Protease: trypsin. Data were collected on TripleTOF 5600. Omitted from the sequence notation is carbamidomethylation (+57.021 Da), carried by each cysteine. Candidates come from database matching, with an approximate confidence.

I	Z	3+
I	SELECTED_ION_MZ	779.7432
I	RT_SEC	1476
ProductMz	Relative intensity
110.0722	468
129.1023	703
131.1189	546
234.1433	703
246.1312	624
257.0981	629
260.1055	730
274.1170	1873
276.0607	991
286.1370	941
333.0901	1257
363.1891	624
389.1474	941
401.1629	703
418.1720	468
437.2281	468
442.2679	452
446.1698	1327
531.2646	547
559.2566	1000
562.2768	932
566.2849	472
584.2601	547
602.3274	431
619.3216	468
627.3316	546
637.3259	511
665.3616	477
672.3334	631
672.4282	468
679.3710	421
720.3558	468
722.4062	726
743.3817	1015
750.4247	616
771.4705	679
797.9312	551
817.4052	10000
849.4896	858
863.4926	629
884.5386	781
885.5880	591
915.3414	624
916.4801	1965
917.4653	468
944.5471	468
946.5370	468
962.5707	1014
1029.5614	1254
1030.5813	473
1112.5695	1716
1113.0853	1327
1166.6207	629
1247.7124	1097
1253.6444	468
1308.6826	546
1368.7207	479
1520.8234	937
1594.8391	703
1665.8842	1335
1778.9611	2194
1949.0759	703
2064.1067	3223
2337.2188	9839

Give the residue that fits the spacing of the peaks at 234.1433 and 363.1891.
They sit 129.0458 apart, and that matches glutamate (E) (residue mass 129.0426).

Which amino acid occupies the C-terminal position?
K, that is, lysine.

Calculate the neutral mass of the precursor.
That works out to 2336.208 Da: (m/z − 1.00728) × 3.

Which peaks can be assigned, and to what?
imm. H (110.0722) | y1-H2O (129.1023) | y2 (234.1433) | a2 (246.1312) | b2 (274.1170) | int(CDG) (333.0901) | y3 (363.1891) | b3 (389.1474) | b4 (446.1698) | a5 (531.2646) | b5 (559.2566) | y6 (562.2768) | y13²⁺ (627.3316) | b6 (672.3334) | y8 (720.3558) | b7 (743.3817) | y16²⁺ (797.9312) | y9 (817.4052) | y10 (916.4801) | y19²⁺ (946.5370) | y11 (1029.5614) | y22²⁺ (1112.5695) | y12 (1166.6207) | y13 (1253.6444) | b12 (1308.6826) | b14 (1520.8234) | y16 (1594.8391) | y17 (1665.8842) | y18 (1778.9611) | y20 (1949.0759) | y21 (2064.1067) | p (2337.2188)

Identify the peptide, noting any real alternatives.
ICDGILALLDSHLVPSAGAAESK (firm, 99%)